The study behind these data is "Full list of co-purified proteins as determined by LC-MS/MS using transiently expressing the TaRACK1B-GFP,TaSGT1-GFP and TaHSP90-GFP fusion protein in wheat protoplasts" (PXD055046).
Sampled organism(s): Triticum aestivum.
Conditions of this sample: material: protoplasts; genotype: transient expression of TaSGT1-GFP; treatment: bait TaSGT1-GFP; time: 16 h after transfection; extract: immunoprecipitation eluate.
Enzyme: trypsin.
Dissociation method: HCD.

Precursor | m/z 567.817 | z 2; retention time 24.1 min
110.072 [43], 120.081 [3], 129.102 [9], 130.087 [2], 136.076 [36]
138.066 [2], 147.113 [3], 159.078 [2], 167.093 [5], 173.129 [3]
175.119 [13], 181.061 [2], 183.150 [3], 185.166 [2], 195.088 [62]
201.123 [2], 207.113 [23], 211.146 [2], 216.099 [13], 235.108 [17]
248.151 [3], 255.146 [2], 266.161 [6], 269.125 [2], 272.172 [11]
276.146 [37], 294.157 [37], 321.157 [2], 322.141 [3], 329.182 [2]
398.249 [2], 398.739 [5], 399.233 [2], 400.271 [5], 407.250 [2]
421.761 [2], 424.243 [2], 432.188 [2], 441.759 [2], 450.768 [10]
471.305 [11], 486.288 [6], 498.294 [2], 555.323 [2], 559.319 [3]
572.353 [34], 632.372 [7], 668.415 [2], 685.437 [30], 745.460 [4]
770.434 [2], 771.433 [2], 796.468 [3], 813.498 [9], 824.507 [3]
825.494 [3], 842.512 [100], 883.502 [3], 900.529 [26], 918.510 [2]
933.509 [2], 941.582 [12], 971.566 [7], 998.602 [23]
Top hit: YASQLTAKPR [99%]
Mods: none
Theoretical neutral mass: 1133.6193 Da
Explained intensity: 39%
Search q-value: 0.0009
Precursor neutral mass: 1133.619 Da
Specificity: one end was not made by the enzyme
Residues whose order the peaks leave open: none
Explained peaks: y1 (175.119), y2 (272.172), y3 (400.271), y4 (471.305), y5 (572.353), y6 (685.437), y7 (813.498), y7^2 (407.250), y8 (900.529), y8^2 (450.768), y9 (971.566), y9^2 (486.288), b2 (235.108), b3 (322.141), y2-NH3 (255.146), y5-NH3 (555.323), y6-NH3 (668.415), y7-NH3 (796.468), y7-H2O^2 (398.249), y7-NH3^2 (398.739), y8-NH3 (883.502), y8-H2O^2 (441.759), b4-H2O (432.188), a2 (207.113), int(SQL) (329.182), imm(Y) (136.076)